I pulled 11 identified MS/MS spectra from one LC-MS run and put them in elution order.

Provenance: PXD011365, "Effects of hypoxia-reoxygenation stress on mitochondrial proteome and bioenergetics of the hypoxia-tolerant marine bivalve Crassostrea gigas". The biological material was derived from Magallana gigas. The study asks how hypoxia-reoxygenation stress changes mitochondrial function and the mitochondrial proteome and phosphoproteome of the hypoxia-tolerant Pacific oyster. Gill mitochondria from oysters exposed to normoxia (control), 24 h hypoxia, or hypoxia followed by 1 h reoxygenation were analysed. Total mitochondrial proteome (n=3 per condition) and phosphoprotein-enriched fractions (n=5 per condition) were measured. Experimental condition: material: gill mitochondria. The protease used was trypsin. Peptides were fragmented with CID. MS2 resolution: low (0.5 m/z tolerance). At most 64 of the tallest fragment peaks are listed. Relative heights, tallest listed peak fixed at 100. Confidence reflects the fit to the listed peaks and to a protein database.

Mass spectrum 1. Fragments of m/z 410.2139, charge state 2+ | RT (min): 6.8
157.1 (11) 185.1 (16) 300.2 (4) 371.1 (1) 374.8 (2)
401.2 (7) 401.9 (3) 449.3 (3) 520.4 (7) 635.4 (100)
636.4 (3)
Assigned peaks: 449.3 -> y4, 520.4 -> y5, 635.4 -> y6, 374.8 -> y7^2, 185.1 -> b2, 300.2 -> b3, 371.1 -> b4, 157.1 -> a2, 401.2 -> precursor-18^2, 636.4 -> y6 M+1
Rank 1: ALDANTSK (prob. 99%)
Share of listed intensity explained: 98%

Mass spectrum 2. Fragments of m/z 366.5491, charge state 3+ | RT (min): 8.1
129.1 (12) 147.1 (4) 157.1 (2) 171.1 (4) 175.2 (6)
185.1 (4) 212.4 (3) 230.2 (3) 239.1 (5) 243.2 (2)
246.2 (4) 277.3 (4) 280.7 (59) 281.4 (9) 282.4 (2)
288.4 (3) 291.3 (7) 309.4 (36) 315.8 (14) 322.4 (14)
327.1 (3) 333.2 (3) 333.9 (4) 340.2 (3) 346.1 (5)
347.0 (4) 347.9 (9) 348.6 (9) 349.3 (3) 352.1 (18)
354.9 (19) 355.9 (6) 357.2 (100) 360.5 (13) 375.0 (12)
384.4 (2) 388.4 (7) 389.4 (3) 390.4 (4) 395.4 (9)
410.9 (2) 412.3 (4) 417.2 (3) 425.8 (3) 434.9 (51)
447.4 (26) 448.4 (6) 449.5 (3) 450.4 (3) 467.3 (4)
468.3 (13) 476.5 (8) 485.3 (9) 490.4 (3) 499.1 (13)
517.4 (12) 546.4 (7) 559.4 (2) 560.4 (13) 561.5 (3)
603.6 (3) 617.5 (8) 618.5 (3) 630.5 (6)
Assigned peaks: 147.1 -> y1, 388.4 -> y3, 517.4 -> y4, 630.5 -> y5, 315.8 -> y5^2, 434.9 -> y7^2, 499.1 -> y8^2, 230.2 -> b2, 468.3 -> b4, 476.5 -> b8^2, 129.1 -> y1-18
Rank 1: TKTHLEIQK (prob. 99%)
Share of listed intensity explained: 22%

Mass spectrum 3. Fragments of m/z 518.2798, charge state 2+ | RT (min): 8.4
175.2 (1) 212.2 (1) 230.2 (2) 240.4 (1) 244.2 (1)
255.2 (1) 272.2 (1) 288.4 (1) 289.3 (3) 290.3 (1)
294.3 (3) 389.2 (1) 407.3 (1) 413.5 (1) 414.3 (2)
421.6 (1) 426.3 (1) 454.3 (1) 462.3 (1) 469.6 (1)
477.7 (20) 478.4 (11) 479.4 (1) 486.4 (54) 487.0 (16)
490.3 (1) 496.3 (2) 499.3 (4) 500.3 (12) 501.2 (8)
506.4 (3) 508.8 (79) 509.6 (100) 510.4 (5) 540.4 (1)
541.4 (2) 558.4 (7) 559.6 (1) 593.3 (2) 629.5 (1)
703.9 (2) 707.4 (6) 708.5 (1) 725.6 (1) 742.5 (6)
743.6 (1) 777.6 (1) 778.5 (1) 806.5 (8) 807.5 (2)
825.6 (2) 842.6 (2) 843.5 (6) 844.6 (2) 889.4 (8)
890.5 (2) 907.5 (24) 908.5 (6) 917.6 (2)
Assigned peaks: 294.3 -> y2, 478.4 -> y4, 707.4 -> y6, 806.5 -> y7, 907.5 -> y8, 558.4 -> b5, 742.5 -> b7, 541.4 -> b5-17, 509.6 -> precursor-18^2, 479.4 -> y4 M+1, 559.6 -> b5 M+1, 708.5 -> y6 M+1, 743.6 -> b7 M+1, 807.5 -> y7 M+1, 908.5 -> y8 M+1
Rank 1: KTVNDAIM(ox)K (prob. 99%)
Share of listed intensity explained: 41%

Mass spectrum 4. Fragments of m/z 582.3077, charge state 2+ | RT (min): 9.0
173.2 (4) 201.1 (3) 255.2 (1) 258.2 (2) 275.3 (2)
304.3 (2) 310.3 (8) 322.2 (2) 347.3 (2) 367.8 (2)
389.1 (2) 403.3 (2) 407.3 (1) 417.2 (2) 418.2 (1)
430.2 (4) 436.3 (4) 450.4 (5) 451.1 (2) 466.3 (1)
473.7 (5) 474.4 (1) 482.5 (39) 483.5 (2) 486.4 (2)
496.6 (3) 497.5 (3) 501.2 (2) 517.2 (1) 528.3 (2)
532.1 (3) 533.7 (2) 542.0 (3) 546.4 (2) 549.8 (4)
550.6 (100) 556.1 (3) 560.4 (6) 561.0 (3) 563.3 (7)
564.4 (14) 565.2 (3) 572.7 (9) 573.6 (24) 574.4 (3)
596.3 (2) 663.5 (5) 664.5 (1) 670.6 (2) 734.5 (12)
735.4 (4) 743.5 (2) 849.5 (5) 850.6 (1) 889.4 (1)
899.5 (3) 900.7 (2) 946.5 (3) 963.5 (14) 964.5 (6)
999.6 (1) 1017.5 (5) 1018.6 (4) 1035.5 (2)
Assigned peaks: 275.3 -> y2, 403.3 -> y3, 663.5 -> y5, 734.5 -> y6, 849.5 -> y7, 963.5 -> y8, 482.5 -> y8^2, 201.1 -> b2, 430.2 -> b4, 889.4 -> b8, 1017.5 -> b9, 258.2 -> y2-17, 946.5 -> y8-17, 173.2 -> a2, 573.6 -> precursor-18^2, 664.5 -> y5 M+1, 735.4 -> y6 M+1, 850.6 -> y7 M+1, 964.5 -> y8 M+1, 1018.6 -> b9 M+1
Rank 1: TVNDAIM(ox)KQK (prob. 99%)
Share of listed intensity explained: 38%

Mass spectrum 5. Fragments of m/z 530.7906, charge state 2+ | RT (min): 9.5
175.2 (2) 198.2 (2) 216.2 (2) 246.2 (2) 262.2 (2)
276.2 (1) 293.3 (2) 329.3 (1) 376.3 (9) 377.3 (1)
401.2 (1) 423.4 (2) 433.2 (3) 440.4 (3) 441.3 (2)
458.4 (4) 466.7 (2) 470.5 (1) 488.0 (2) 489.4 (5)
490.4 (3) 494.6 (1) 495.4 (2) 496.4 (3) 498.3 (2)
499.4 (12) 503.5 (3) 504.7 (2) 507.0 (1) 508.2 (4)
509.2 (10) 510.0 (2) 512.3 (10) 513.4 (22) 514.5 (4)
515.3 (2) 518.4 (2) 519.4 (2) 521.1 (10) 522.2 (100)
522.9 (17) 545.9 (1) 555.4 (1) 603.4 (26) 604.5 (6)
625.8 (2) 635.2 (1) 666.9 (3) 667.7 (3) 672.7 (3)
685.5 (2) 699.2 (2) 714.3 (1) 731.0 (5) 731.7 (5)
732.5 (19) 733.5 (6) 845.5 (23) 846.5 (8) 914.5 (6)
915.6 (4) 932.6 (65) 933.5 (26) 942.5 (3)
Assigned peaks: 376.3 -> y3, 489.4 -> y4, 603.4 -> y5, 732.5 -> y6, 845.5 -> y7, 932.6 -> y8, 458.4 -> b4, 914.5 -> y8-18, 198.2 -> b2-18, 440.4 -> b4-18, 522.2 -> precursor-18^2, 377.3 -> y3 M+1, 604.5 -> y5 M+1, 733.5 -> y6 M+1, 846.5 -> y7 M+1, 933.5 -> y8 M+1
Rank 1: KSIENINSR (prob. 99%)
Share of listed intensity explained: 64%

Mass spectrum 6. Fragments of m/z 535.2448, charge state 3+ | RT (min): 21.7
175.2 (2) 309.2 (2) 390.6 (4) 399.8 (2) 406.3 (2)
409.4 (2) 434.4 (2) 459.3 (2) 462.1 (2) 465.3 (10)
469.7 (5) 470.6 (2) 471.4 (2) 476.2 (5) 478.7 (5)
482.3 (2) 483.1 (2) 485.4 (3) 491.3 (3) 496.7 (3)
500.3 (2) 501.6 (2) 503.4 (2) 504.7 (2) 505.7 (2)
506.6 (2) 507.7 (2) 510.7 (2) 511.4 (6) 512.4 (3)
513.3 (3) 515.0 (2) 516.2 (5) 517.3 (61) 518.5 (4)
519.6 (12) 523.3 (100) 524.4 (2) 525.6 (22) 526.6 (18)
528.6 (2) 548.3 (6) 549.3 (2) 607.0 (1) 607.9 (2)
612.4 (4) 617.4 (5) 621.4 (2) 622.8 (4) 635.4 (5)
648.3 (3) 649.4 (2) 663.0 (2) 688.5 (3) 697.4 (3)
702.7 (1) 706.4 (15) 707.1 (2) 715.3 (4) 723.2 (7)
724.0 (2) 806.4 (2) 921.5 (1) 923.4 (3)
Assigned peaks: 491.3 -> y4, 548.3 -> y5, 635.4 -> y6, 648.3 -> b7, 806.4 -> b9, 485.4 -> b10^2, 617.4 -> y6-18, 706.4 -> b15-18^2 or y14-18^2
Rank 1: SSSTGEVGTYSGTTNR (prob. 99%)
Share of listed intensity explained: 10%

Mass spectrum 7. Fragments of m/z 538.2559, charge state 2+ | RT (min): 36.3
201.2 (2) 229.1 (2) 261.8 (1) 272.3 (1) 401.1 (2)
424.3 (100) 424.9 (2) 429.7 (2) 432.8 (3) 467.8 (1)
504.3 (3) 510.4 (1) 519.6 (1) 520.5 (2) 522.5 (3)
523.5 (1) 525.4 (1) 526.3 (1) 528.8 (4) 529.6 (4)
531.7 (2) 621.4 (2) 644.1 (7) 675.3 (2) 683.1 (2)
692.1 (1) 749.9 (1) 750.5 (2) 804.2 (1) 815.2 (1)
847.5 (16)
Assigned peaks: 401.1 -> y3, 847.5 -> y7, 424.3 -> y7^2, 201.2 -> a2, 529.6 -> precursor-18^2
Rank 1: DIPEGYEPR (prob. 99%)
Share of listed intensity explained: 71%

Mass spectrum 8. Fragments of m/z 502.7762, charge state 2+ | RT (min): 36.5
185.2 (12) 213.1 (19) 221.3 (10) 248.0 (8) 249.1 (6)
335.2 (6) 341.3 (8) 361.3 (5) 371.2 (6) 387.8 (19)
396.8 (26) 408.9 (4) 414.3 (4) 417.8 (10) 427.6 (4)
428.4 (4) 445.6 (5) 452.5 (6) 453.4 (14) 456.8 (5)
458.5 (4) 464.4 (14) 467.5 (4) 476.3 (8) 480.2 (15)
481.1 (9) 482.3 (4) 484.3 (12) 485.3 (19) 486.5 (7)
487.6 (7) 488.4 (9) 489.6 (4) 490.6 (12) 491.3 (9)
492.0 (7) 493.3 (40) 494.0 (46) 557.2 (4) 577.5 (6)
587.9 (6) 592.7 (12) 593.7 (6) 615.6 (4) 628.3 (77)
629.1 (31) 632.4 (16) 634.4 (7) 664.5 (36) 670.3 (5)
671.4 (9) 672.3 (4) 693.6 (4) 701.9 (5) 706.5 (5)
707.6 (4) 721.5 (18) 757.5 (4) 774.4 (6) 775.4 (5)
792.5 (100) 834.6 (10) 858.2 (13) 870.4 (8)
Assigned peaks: 335.2 -> y3, 464.4 -> y4, 577.5 -> y5, 664.5 -> y6, 792.5 -> y7, 396.8 -> y7^2, 453.4 -> y8^2, 213.1 -> b2, 341.3 -> b3, 428.4 -> b4, 774.4 -> y7-18, 185.2 -> a2, 494.0 -> precursor-18^2
Rank 1: VLQSLEGMK (prob. 99%)
Share of listed intensity explained: 36%

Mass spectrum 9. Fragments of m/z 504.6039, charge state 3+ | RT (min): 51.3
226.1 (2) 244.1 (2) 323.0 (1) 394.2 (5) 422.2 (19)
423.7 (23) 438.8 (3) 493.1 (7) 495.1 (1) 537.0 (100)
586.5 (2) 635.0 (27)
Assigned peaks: 438.8 -> y7^2, 537.0 -> y9^2, 586.5 -> y10^2, 635.0 -> y11^2, 423.7 -> y11^3, 244.1 -> b2, 422.2 -> b4-18
Rank 1: ENPVPVPSVFDRR (prob. 90%)
Share of listed intensity explained: 92%

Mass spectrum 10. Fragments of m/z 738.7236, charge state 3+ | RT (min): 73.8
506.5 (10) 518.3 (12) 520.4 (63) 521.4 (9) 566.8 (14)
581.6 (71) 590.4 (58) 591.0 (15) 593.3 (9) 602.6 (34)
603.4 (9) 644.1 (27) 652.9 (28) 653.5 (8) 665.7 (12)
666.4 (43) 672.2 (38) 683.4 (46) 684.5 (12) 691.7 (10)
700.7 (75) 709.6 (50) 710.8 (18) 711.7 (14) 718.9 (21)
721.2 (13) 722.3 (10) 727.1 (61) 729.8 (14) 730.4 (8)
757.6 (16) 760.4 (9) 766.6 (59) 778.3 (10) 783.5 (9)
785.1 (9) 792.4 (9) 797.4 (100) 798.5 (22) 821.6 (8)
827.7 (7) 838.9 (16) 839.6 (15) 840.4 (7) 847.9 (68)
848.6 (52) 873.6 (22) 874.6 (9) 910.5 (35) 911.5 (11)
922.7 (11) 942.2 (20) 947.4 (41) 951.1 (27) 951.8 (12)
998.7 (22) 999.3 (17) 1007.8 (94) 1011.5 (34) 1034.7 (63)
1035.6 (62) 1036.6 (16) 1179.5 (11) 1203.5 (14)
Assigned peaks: 520.4 -> y4, 683.4 -> y5, 797.4 -> y6, 910.5 -> y7, 1011.5 -> y8, 506.5 -> y8^2, 1179.5 -> y10, 590.4 -> y10^2, 718.9 -> y12^2, 792.4 -> y13^2, 922.7 -> y15^2, 951.1 -> y16^2, 1007.8 -> y17^2, 672.2 -> y17^3, 566.8 -> b10^2, 602.6 -> b11^2, 652.9 -> b12^2, 709.6 -> b13^2, 766.6 -> b14^2, 847.9 -> b15^2, 1034.7 -> b18^2, 760.4 -> b7-18, 518.3 -> b5 or b9^2, 521.4 -> y4 M+1, 684.5 -> y5 M+1, 798.5 -> y6 M+1, 911.5 -> y7 M+1
Rank 1: TVLGM(ox)LFKEPATINYPFEK (prob. 99%)
Share of listed intensity explained: 54%

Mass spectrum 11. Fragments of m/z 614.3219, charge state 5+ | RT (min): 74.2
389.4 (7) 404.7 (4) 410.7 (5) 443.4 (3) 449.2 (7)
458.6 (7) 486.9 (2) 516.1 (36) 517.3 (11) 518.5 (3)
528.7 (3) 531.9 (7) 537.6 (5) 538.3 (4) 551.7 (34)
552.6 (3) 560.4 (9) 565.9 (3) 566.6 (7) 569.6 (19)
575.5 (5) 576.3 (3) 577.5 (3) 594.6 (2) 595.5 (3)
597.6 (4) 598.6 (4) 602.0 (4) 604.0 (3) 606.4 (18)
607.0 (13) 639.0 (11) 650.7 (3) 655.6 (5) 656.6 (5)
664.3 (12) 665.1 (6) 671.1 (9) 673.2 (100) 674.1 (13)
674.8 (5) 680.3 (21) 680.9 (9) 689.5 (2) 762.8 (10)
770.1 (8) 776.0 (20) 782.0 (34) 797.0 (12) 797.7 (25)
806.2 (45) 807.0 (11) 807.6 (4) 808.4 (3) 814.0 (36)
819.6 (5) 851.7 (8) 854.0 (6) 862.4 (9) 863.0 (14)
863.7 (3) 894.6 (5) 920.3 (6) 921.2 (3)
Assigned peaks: 389.4 -> y3, 551.7 -> y9^2, 673.2 -> y11^2, 806.2 -> b14^2, 862.4 -> b15^2, 797.0 -> b14-18^2, 762.8 -> b13^2 or y19^3
Rank 1: KLEELLGDVHIEM(ox)SLDQADRELQLTR (prob. 90%)
Share of listed intensity explained: 30%